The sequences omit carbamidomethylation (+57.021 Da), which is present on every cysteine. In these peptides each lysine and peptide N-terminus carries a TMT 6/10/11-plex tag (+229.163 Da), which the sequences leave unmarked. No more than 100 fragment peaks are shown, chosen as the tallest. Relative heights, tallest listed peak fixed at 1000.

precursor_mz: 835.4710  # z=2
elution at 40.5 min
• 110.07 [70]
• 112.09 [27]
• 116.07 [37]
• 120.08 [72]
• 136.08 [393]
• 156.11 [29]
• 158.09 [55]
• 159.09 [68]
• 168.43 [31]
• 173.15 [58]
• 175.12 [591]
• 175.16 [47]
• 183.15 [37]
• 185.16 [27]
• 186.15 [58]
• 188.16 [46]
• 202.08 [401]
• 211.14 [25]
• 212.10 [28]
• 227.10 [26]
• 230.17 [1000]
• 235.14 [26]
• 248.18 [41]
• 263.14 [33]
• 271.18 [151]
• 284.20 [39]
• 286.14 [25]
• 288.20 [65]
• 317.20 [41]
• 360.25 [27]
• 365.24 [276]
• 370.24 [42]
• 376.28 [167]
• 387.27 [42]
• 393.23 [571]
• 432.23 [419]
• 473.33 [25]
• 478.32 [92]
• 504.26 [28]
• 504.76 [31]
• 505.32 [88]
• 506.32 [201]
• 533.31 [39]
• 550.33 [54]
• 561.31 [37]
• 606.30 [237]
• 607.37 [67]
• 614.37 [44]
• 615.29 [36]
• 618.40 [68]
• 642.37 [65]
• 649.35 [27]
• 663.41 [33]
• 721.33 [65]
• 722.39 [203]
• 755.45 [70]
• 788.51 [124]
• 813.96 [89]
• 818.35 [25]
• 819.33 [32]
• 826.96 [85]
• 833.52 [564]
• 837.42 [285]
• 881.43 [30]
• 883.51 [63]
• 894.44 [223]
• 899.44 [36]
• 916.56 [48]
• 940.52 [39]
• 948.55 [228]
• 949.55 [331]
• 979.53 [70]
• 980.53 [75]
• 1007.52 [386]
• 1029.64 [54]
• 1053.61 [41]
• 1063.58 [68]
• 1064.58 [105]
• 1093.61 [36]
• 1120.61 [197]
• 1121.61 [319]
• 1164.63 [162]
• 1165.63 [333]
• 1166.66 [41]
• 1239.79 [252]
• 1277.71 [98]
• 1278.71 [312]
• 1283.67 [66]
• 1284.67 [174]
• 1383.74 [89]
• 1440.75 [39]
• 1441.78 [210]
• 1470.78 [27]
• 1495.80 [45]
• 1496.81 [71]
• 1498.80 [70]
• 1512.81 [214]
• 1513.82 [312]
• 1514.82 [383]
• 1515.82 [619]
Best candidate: YITDDGLIYVIR, probability 99%
Molecular formula: C75[13C]4H125N16[15N]O22 | Calculated monoisotopic mass: 1668.9290 Da | Mass error: -0.9 ppm | Share of listed intensity explained: 47% | Observed mass: 1668.927 Da | Residues the ladder does not order: none
Fragment matches:
112.09 immonium R-NH3
136.08 immonium Y
158.09 y1-NH3
175.12 y1
230.17 intact tag
271.18 y2-NH3
284.20 GLI internal
286.14 DGL internal
288.20 y2
365.24 a1
370.24 y3-NH3
387.27 y3
393.23 b1
478.32 a2
506.32 b2
533.31 y4-NH3
550.33 y4
607.37 b3
663.41 y5
722.39 b4
826.96 p-NH3++
833.52 y7
837.42 b5
894.44 b6
948.55 y8
979.53 a7
980.53 a7 isotope
1007.52 b7
1063.58 y9
1120.61 b8
1164.63 y10
1277.71 y11
1283.67 b9

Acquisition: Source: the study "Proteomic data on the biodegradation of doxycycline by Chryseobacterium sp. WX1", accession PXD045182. Taxonomy: Chryseobacterium sp. P567. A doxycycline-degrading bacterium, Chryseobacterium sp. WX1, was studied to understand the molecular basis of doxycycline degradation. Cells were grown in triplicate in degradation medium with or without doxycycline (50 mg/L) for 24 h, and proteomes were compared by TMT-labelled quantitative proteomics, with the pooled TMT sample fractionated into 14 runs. Sample conditions: strain: WX1; material: cells; time: 24 h; medium: doxycycline degradation medium. Protease used: trypsin. For these measurements the instrument was Orbitrap Exploris 480 and fragmentation was done by HCD.